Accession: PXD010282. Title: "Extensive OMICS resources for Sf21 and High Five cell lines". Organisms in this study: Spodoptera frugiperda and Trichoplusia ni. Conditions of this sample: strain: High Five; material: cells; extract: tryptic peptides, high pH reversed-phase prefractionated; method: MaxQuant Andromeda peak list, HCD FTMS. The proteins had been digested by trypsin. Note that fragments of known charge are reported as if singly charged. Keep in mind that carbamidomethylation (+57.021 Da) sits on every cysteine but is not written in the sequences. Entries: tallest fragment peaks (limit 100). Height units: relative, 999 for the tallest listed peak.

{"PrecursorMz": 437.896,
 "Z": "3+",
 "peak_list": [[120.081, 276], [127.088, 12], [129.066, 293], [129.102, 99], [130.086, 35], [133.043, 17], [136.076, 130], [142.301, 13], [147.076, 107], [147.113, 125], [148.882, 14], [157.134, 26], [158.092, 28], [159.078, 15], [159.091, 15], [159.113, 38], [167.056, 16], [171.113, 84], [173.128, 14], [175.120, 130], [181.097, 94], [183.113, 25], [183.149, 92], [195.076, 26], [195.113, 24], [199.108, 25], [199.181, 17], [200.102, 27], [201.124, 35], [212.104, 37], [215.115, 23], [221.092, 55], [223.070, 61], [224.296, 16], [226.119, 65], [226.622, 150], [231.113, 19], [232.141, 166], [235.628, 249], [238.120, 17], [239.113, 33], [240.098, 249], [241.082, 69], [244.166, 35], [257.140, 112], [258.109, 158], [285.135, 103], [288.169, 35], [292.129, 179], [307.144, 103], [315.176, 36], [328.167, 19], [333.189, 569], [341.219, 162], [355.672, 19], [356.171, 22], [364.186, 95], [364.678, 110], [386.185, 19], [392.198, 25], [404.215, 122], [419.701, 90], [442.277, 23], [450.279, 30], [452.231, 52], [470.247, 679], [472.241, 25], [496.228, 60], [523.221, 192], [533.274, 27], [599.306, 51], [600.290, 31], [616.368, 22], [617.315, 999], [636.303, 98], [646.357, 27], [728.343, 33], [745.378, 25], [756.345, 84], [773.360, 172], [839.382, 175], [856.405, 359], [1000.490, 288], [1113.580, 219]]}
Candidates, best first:
1. TPLGGIHLSECK - firm, 99%
Modified residues: only the fixed ones
Chemical formula: C56H94N16O18S
Order taken from the database: G5-I6, S9-E10
Peak labels: {"y1-H2O": 129.102, "y1-NH3": 130.086, "imm(C(cam))": 133.043, "y1": 147.113, "a2": 171.113, "b2-H2O": 181.097, "b2": 199.108, "y2": 307.144, "y11^3+": 404.215, "y8^2+": 472.241, "y4": 523.221, "y5": 636.303, "y6-NH3": 756.345, "y6": 773.360, "y9": 1000.490, "y10": 1113.580}